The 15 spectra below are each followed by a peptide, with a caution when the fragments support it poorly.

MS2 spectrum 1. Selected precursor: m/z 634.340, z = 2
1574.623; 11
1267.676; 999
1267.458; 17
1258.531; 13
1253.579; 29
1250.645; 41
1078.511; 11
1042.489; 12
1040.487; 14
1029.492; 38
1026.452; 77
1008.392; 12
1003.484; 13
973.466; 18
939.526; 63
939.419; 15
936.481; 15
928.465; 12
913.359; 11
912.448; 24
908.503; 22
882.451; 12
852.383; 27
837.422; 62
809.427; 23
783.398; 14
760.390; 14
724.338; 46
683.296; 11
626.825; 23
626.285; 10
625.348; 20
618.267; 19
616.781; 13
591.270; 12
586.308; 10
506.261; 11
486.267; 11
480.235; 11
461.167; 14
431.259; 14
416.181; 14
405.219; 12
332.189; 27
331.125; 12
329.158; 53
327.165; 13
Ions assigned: 329.158 [b3] | 332.189 [y3] | 416.181 [b4] | 431.259 [y4] | 625.348 [precursor-H2O(2+)] | 724.338 [b8] | 809.427 [a9] | 837.422 [b9] | 936.481 [b10] | 939.526 [y10] | 1267.676 [precursor]
Likeliest peptide: RGN(deam)SGPPGIVGQK, probability 65%; else something unlisted, probability 35%
Precursor neutral mass: 1266.665 Da

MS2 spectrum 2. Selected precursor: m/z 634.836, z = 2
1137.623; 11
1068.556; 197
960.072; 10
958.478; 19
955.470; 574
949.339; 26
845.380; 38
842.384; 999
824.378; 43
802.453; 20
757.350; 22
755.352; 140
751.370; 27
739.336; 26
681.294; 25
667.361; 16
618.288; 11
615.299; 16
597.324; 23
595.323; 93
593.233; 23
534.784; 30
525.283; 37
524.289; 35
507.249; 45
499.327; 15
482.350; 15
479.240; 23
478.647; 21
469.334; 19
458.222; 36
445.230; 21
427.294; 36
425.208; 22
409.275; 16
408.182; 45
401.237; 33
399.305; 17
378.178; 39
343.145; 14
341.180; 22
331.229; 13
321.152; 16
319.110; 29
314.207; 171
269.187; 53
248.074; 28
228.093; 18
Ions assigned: 314.207 [b3] | 319.110 [int SC(cam)A] | 321.152 [y2-NH3] | 378.178 [y6(2+)] | 408.182 [y3-NH3] | 409.275 [b4-H2O] | 425.208 [y3] | 427.294 [b4] | 507.249 [y4-NH3] | 524.289 [y4] | 534.784 [y9(2+)] | 595.323 [y5] | 755.352 [y6] | 824.378 [y7-H2O] | 842.384 [y7] | 955.470 [y8] | 1068.556 [y9]
Likeliest peptide: SLLISC(cam)AVSYR, probability 99%
Backbone bonds with an ion: 7 of 10
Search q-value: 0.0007
Protein match: Tenascin-X (TNXB, P22105)
Location: 4177-4187
Protein's organism: Homo sapiens
Precursor neutral mass: 1267.657 Da
Specificity: one end was not made by the enzyme

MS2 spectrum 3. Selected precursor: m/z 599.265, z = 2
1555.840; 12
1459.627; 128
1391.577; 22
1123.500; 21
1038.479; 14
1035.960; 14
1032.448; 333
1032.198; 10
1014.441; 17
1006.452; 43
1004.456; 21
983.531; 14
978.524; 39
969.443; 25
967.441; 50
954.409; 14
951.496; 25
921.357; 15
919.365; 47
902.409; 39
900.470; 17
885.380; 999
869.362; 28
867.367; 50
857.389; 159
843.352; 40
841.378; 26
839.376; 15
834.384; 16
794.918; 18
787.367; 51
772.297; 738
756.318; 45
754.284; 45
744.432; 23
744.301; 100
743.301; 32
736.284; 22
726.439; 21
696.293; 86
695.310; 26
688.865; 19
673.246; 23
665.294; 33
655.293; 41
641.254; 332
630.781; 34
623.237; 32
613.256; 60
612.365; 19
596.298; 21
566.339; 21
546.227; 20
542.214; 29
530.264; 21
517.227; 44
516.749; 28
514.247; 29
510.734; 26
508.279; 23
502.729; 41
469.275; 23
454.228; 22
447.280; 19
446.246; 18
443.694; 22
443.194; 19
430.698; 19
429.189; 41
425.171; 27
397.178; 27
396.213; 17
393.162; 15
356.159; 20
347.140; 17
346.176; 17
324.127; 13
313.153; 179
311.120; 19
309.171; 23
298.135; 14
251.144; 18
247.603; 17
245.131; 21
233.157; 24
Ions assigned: 245.131 [int ML] | 247.603 [b5-H2O(2+)] | 313.153 [y2] | 443.194 [b8(2+)] | 613.256 [a6] | 623.237 [b6-H2O] | 641.254 [b6] | 744.301 [a7] | 754.284 [b7-H2O] | 772.297 [b7] | 857.389 [a8] | 867.367 [b8-H2O] | 885.380 [b8] | 967.441 [y8] | 1004.456 [a9] | 1014.441 [b9-H2O] | 1032.448 [b9]
Likeliest peptide: TEHGSEMLFF, probability 99%
Backbone bonds with an ion: 5 of 9
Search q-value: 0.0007
Protein match: Apolipoprotein B-100 (APOB, P04114)
Location: 2837-2846
Protein's organism: Homo sapiens
Precursor neutral mass: 1196.515 Da
Specificity: one end was not made by the enzyme

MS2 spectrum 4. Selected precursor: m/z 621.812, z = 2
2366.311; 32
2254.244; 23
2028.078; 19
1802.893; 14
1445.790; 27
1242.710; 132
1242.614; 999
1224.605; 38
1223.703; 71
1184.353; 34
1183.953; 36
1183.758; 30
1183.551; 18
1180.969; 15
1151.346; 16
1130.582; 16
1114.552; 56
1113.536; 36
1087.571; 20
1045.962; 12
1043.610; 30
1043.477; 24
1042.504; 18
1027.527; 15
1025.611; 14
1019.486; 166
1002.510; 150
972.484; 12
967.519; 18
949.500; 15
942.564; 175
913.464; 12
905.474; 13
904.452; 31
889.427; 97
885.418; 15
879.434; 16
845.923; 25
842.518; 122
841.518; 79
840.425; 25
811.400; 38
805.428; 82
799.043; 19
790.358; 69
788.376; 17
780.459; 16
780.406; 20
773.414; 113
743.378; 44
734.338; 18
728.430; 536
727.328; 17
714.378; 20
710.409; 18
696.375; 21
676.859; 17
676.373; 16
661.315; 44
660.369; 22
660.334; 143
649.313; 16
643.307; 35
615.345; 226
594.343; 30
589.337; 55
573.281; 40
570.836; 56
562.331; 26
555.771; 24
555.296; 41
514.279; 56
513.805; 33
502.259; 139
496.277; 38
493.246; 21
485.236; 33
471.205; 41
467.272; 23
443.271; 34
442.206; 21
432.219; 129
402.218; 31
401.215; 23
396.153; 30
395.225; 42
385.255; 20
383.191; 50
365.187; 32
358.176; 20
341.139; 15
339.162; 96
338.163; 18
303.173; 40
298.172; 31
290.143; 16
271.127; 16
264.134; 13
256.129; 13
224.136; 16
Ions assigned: none
Likeliest peptide: none found
Precursor neutral mass: 1241.609 Da

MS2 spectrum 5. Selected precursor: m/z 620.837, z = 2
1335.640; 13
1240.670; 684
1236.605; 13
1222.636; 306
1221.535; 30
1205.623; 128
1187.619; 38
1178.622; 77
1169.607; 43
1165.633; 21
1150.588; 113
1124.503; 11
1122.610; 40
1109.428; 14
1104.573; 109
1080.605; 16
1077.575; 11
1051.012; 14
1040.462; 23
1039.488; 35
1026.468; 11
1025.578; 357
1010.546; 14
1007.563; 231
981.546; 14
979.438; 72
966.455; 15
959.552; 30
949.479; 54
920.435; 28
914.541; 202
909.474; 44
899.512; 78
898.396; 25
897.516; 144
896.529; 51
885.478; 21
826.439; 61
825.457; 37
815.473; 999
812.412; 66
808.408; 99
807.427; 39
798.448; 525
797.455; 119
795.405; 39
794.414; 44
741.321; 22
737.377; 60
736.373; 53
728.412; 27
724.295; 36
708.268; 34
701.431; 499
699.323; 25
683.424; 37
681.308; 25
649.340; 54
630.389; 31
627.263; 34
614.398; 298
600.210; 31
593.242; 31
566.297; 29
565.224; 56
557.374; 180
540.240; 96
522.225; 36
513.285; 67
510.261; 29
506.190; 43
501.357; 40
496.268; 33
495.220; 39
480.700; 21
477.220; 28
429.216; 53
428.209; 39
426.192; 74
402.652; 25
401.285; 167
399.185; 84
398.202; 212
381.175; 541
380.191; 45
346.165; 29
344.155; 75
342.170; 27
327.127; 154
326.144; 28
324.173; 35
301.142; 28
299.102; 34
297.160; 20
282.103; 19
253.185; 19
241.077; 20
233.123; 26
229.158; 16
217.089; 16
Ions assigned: 327.127 [b3] | 398.202 [a4] | 401.285 [y3] | 426.192 [b4] | 513.285 [y10(2+)] | 522.225 [b5-H2O] | 540.240 [b5] | 557.374 [y5] | 614.398 [y6] | 627.263 [b6] | 683.424 [y7-H2O] | 701.431 [y7] | 724.295 [b8-NH3] | 741.321 [b8] | 797.455 [y8-H2O] | 798.448 [y8-NH3] | 815.473 [y8] | 896.529 [y9-H2O] | 897.516 [y9-NH3] | 914.541 [y9] | 1007.563 [y10-H2O] | 1025.578 [y10] | 1122.610 [y11-NH3] | 1240.670 [precursor]
Likeliest peptide: TNQ(-nh3)VNSGGVLLR, probability 70%; else something unlisted, probability 30%
Precursor neutral mass: 1239.659 Da

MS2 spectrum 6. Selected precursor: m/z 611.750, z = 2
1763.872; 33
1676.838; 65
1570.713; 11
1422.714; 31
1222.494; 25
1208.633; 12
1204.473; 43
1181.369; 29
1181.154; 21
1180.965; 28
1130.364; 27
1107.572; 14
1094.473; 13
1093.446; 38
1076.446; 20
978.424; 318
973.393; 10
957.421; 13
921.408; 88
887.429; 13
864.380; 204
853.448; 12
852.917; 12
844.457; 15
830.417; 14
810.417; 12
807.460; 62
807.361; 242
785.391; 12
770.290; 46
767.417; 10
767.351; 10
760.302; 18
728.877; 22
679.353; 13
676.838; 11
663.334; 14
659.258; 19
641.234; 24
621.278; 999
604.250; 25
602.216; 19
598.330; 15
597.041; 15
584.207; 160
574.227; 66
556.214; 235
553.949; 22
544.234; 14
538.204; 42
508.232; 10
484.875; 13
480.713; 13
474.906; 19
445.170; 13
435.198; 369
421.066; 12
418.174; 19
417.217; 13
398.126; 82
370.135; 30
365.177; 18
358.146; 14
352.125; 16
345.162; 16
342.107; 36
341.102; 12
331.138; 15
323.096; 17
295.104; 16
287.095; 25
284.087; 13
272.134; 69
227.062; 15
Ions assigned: 227.062 [b2-H2O] | 272.134 [y2] | 284.087 [b3-H2O] | 398.126 [b5-H2O] | 418.174 [y3-NH3] | 435.198 [y3] | 574.227 [a6] | 584.207 [b6-H2O] | 602.216 [b6] | 604.250 [y4-NH3] | 621.278 [y4] | 770.290 [b7-H2O] | 807.361 [y5] | 864.380 [y6] | 921.408 [y7] | 978.424 [y8] | 1093.446 [y9] | 1222.494 [precursor]
Likeliest peptide: EDGGGWWYN(-nh3)R, probability 70%; else something unlisted, probability 30%
Precursor neutral mass: 1221.485 Da

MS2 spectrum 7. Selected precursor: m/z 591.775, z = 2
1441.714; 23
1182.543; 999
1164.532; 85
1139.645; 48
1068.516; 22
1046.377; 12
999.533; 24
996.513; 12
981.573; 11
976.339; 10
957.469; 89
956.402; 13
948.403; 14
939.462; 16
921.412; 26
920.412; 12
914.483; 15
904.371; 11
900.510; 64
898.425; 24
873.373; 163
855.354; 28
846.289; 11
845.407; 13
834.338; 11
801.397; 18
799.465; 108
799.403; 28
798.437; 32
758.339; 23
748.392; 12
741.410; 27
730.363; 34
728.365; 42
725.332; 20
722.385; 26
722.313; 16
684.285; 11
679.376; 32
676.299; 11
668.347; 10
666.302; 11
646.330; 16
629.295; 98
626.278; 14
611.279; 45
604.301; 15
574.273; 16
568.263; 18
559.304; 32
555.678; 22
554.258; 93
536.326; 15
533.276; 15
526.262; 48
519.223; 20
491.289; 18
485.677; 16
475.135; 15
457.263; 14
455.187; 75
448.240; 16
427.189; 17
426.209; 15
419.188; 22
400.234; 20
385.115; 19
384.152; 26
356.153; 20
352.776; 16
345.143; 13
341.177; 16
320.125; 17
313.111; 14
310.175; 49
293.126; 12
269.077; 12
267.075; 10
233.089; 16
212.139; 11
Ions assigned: 310.175 [y2] | 313.111 [b3] | 320.125 [int GFD] | 384.152 [b4] | 455.187 [b5] | 519.223 [y10-NH3(2+)] | 526.262 [a6] | 554.258 [b6] | 611.279 [b7] | 629.295 [y5] | 728.365 [y6] | 758.339 [b8] | 799.403 [y7] | 855.354 [b9-H2O] | 873.373 [b9] | 939.462 [y9-H2O] | 957.469 [y9] | 1182.543 [precursor]
Likeliest peptide: QD(-h2o)SAAVGFDYK, probability 85%; else something unlisted, probability 15%
Backbone bonds with an ion: 8 of 10
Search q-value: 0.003
Protein match: Src substrate cortactin (CTTN, Q14247)
Location: 280-290
Protein's organism: Homo sapiens
Precursor neutral mass: 1181.535 Da

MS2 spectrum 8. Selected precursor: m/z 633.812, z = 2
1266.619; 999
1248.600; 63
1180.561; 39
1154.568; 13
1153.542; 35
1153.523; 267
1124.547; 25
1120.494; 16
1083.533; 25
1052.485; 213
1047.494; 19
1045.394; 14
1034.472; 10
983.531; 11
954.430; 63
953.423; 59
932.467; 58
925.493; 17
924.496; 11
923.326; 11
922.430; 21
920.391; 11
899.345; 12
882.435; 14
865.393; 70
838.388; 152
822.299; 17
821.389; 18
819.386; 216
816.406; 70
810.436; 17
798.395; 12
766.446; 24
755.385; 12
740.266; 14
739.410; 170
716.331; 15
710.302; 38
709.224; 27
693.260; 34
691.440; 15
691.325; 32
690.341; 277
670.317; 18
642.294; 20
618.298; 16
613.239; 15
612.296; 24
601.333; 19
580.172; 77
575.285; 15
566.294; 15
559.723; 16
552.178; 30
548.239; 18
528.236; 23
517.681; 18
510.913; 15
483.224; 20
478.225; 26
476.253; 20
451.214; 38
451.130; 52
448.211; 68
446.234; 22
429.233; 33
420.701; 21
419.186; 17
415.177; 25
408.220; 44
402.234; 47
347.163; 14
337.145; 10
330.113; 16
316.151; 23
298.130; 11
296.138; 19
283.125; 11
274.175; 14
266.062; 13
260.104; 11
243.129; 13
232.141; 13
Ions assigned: 402.234 [y4] | 451.214 [b4] | 618.298 [y6] | 798.395 [y8-H2O] | 816.406 [y8] | 865.393 [b8] | 922.430 [b9] | 953.423 [y9] | 954.430 [y9 isotope] | 1034.472 [y10-H2O] | 1052.485 [y10] | 1120.494 [b11] | 1153.542 [y11] | 1266.619 [precursor]
Likeliest peptide: ITVDPTTDGPTK plus a sodium ion in place of a proton (+21.982 Da), site not determined, probability 40%; else something unlisted, probability 60%
Precursor neutral mass: 1265.609 Da

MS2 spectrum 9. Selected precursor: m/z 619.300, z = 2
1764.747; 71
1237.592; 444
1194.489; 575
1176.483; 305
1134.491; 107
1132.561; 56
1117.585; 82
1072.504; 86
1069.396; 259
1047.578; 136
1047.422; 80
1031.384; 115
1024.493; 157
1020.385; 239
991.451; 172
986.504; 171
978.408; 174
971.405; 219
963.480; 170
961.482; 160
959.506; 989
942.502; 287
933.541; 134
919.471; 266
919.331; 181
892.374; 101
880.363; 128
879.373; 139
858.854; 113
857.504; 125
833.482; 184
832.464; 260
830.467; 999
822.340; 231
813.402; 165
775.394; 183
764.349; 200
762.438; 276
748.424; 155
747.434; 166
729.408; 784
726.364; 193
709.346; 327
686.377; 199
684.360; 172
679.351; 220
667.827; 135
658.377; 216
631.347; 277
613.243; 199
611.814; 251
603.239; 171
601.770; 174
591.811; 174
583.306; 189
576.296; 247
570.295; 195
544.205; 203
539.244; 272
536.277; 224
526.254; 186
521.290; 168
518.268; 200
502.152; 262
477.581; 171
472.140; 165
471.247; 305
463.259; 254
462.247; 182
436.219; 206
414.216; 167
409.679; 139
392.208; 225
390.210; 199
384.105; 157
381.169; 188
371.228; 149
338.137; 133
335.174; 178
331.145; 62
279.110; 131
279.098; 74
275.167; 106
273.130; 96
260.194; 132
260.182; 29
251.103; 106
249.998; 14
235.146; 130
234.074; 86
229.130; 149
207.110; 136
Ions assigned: 251.103 [a2] | 260.194 [y2] | 279.098 [b2] | 462.247 [y4] | 471.247 [y9-H2O(2+)] | 658.377 [y6] | 729.408 [y7] | 830.467 [y8] | 959.506 [y9] | 978.408 [b9] | 1237.592 [precursor]
Likeliest peptide: DYETAT(-h2o)LSDIK, probability 65%; else DYET(-h2o)ATLSDIK, probability 10%; else DYETATLSD(-h2o)IK, probability 10%; else DYETATLS(-h2o)DIK, probability 5%
Protein match: Alpha-actinin-4 (ACTN4, O43707)
Location: 440-450
Protein's organism: Homo sapiens
Precursor neutral mass: 1236.585 Da

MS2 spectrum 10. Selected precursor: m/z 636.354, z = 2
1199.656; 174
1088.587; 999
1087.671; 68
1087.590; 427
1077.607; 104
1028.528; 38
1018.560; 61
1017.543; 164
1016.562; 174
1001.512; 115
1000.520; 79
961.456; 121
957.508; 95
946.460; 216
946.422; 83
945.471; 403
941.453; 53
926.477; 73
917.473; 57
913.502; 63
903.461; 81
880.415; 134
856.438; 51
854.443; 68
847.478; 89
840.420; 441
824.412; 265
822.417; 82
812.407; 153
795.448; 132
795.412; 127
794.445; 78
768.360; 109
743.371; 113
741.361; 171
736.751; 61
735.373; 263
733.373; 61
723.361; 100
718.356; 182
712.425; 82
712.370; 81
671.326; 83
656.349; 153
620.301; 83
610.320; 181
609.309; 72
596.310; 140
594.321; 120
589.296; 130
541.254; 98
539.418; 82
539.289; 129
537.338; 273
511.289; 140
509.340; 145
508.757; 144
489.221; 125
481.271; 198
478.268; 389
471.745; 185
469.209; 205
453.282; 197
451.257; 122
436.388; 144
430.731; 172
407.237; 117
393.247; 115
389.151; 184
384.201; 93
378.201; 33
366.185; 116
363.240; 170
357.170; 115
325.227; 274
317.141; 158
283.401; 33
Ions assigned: 478.268 [y4] | 537.338 [b6] | 589.296 [y5-H2O] | 718.356 [y6-NH3] | 735.373 [y6] | 794.445 [b8] | 917.473 [y8] | 1016.562 [y9] | 1087.590 [y10]
Likeliest peptide: AIAVT(-h2o)VQEMVTK, probability 35%; else something unlisted, probability 65%
Precursor neutral mass: 1270.693 Da

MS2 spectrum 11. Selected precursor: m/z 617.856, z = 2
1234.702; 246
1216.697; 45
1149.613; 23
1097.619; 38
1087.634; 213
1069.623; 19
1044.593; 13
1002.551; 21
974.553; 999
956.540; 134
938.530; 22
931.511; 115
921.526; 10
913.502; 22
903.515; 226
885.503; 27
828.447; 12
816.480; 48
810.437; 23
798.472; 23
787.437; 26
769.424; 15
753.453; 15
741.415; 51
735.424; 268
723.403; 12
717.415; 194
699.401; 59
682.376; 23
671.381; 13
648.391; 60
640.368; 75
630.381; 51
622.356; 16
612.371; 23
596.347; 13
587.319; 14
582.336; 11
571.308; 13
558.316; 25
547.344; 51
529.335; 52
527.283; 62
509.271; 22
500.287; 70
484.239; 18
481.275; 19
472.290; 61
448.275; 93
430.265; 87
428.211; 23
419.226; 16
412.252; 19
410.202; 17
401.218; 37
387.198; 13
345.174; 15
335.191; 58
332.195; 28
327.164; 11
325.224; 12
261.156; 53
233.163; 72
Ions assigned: 233.163 [a2] | 261.156 [b2] | 332.195 [b3] | 335.191 [y3] | 345.174 [int ASVS] | 401.218 [b4-H2O] | 419.226 [b4] | 430.265 [y4-H2O] | 448.275 [y4] | 500.287 [b5-H2O] | 529.335 [y5-H2O] | 547.344 [y5] | 587.319 [b6-H2O] | 612.371 [y6-H2O] | 630.381 [y6] | 699.401 [y7-H2O] | 717.415 [y7] | 769.424 [b8-H2O] | 787.437 [b8] | 798.472 [y8-H2O] | 816.480 [y8] | 885.503 [y9-H2O] | 903.515 [y9] | 956.540 [y10-H2O] | 974.553 [y10] | 1069.623 [y11-H2O] | 1087.634 [y11] | 1234.702 [precursor]
Likeliest peptide: FLASVST(-h2o)VLTSK, probability 55%; else FLASVS(-h2o)TVLTSK, probability 30%
Protein match: Hemoglobin subunit alpha (HBA1, P69905)
Location: 129-140
Protein's organism: Homo sapiens
Precursor neutral mass: 1233.697 Da

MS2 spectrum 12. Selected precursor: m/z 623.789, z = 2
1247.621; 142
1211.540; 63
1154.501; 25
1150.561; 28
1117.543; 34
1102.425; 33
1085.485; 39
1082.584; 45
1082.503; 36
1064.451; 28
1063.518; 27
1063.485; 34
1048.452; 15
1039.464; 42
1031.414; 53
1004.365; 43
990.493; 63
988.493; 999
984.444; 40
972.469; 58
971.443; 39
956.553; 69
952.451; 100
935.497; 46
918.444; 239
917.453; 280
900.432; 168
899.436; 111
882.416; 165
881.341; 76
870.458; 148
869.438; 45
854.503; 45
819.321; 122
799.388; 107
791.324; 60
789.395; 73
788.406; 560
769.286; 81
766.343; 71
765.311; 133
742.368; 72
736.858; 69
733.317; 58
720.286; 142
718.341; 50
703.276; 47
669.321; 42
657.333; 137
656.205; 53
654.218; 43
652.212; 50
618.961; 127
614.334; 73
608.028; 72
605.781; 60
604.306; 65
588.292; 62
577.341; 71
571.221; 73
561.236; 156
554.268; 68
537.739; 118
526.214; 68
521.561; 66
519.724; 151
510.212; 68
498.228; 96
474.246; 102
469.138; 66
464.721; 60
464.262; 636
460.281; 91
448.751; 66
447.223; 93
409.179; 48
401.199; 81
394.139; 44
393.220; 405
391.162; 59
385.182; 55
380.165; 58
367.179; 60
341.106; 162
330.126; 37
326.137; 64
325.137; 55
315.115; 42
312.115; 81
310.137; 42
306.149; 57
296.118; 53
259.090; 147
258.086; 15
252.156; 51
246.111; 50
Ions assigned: 259.090 [b2] | 312.115 [b3-H2O] | 330.126 [b3] | 393.220 [y3] | 464.262 [y4] | 577.341 [y5] | 652.212 [b6-H2O] | 657.333 [y6-NH3] | 765.311 [b7-H2O] | 788.406 [y7] | 899.436 [y8-H2O] | 900.432 [y8-NH3] | 917.453 [y8] | 971.443 [y9-NH3] | 988.493 [y9] | 1117.543 [y10]
Likeliest peptide: EEAENN(-nh3)LAAFR, probability 60%; else EEAEN(-nh3)NLAAFR, probability 15%; else something unlisted, probability 25%
Precursor neutral mass: 1245.563 Da

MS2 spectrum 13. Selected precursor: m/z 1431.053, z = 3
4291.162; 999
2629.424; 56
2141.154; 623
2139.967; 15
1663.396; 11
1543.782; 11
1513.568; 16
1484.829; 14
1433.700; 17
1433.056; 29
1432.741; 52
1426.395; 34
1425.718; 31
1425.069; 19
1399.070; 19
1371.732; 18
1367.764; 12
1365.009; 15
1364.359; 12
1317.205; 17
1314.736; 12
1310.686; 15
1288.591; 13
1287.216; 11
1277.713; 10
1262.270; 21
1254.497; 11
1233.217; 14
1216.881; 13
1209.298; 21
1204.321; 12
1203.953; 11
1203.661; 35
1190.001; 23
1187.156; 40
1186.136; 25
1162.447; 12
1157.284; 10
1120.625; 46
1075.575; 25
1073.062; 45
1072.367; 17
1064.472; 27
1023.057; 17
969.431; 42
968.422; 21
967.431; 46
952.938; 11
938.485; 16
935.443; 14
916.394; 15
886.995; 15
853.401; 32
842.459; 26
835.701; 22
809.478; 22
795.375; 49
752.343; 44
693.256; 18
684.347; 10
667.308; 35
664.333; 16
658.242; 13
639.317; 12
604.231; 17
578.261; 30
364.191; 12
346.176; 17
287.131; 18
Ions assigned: 346.176 [b3-H2O] | 364.191 [b3] | 578.261 [b5-H2O] | 639.317 [a6] | 667.308 [b6] | 752.343 [y6] | 795.375 [b7] | 967.431 [b9] | 1064.472 [b10] | 1075.575 [y9] | 1120.625 [y20(2+)] | 1186.136 [y21(2+)] | 1203.661 [y10] | 1364.359 [y37(3+)] | 1425.069 [precursor-H2O(3+)] | 2141.154 [y19] | 4291.162 [precursor]
Likeliest peptide: VTYMTAQGDPEEEVIGTVMVPGSQNN(deam)LLLKPLLPDTEYK, probability 40%; else VTYMTAQGDPEEEVIGTVMVPGSQN(deam)NLLLKPLLPDTEYK, probability 35%; else VTYMTAQGDPEEEVIGTVMVPGSQ(deam)NNLLLKPLLPDTEYK, probability 15%
Protein match: Collagen alpha-1(XIV) chain (COL14A1, Q05707)
Location: 767-805
Protein's organism: Homo sapiens
Precursor neutral mass: 4290.137 Da

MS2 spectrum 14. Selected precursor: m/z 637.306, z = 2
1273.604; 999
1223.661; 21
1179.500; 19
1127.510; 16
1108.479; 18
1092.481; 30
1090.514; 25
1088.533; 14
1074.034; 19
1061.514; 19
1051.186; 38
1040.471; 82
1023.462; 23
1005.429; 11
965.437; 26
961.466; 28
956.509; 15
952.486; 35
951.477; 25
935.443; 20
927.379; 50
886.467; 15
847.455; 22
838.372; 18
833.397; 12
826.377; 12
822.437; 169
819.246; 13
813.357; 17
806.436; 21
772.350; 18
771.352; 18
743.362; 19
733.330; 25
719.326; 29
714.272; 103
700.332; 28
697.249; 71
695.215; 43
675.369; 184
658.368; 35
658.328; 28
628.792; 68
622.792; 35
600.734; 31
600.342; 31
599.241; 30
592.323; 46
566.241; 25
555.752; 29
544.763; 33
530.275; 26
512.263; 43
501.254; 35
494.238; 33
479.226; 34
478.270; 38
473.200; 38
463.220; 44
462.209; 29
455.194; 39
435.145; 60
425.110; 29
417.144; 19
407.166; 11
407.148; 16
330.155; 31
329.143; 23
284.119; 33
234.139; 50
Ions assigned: 544.763 [y10-NH3(2+)] | 599.241 [b6] | 628.792 [precursor-NH3(2+)] | 675.369 [y6] | 714.272 [b7] | 813.357 [b8] | 822.437 [y7] | 927.379 [b9] | 951.477 [y8] | 1023.462 [b10-NH3] | 1040.471 [b10] | 1088.533 [y10-NH3] | 1127.510 [b11] | 1273.604 [precursor]
Likeliest peptide: GE(-h2o)GPEFDVNLSK, probability 85%; else something unlisted, probability 15%
Backbone bonds with an ion: 8 of 11
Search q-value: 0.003
Protein match: Neuroblast differentiation-associated protein AHNAK (AHNAK, Q09666)
Location: 1013-1024
Protein's organism: Homo sapiens
Precursor neutral mass: 1272.597 Da

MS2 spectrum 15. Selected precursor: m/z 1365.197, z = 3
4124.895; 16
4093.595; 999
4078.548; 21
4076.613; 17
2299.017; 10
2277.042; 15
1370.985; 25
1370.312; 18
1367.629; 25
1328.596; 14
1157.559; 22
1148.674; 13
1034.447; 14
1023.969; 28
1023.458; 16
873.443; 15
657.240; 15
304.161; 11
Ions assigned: 304.161 [y2] | 873.443 [y8] | 4093.595 [precursor]
Likeliest peptide: C(cam)DNC(cam)PYNHNPDQADTDNN(deam)GEGDAC(cam)AADIDGDGILNER, probability 30%; else C(cam)DNC(cam)PYNHNPDQADTDN(deam)NGEGDAC(cam)AADIDGDGILNER, probability 5%; else C(cam)DNC(cam)PYN(deam)HNPDQADTDNNGEGDAC(cam)AADIDGDGILNER, probability 5%; else C(cam)DNC(cam)PYNHN(deam)PDQADTDNNGEGDAC(cam)AADIDGDGILNER, probability 5%; else something unlisted, probability 55%
Precursor neutral mass: 4092.569 Da

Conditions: Origin (species): Homo sapiens. Protease used: trypsin. MS/MS acquired on timsTOF Pro. Multiply charged fragments may be listed at their singly charged m/z, since the data were charge-deconvoluted.